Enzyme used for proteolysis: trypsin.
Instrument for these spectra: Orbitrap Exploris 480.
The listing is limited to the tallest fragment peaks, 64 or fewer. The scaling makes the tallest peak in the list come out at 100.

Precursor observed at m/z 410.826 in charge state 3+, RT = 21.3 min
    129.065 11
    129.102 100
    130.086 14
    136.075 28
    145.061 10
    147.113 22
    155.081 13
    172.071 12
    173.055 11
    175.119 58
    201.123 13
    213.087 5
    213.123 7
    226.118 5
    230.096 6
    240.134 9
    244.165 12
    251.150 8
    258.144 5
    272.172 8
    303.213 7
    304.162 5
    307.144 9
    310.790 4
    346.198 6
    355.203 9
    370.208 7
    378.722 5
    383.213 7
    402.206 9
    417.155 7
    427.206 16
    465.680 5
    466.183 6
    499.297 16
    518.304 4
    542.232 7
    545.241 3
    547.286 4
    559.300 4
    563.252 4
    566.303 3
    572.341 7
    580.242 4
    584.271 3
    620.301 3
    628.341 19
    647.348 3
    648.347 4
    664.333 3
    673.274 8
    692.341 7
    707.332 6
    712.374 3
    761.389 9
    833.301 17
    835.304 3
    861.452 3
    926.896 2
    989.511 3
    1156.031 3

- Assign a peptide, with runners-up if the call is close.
  #1 DGQPC[Carbamidomethyl]MDHDR [high]

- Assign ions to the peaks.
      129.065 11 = n/a
    129.102 100 = n/a
    130.086 14 = n/a
    136.075 28 = n/a
    145.061 10 = a2
    147.113 22 = n/a
    155.081 13 = n/a
    172.071 12 = n/a
    173.055 11 = b2
    175.119 58 = y1
    201.123 13 = n/a
    213.087 5 = n/a
    213.123 7 = n/a
    226.118 5 = n/a
    230.096 6 = n/a
    240.134 9 = n/a
    244.165 12 = n/a
    251.150 8 = n/a
    258.144 5 = n/a
    272.172 8 = n/a
    303.213 7 = n/a
    304.162 5 = n/a
    307.144 9 = n/a
    310.790 4 = y7^3
    346.198 6 = n/a
    355.203 9 = n/a
    370.208 7 = n/a
    378.722 5 = n/a
    383.213 7 = n/a
    402.206 9 = n/a
    417.155 7 = y6^2
    427.206 16 = y3
    465.680 5 = y7^2
    466.183 6 = y7^2 M+1
    499.297 16 = n/a
    518.304 4 = n/a
    542.232 7 = y4
    545.241 3 = n/a
    547.286 4 = n/a
    559.300 4 = n/a
    563.252 4 = n/a
    566.303 3 = n/a
    572.341 7 = n/a
    580.242 4 = n/a
    584.271 3 = n/a
    620.301 3 = n/a
    628.341 19 = n/a
    647.348 3 = n/a
    648.347 4 = n/a
    664.333 3 = n/a
    673.274 8 = y5
    692.341 7 = n/a
    707.332 6 = n/a
    712.374 3 = n/a
    761.389 9 = n/a
    833.301 17 = y6
    835.304 3 = n/a
    861.452 3 = n/a
    926.896 2 = n/a
    989.511 3 = n/a
    1156.031 3 = n/a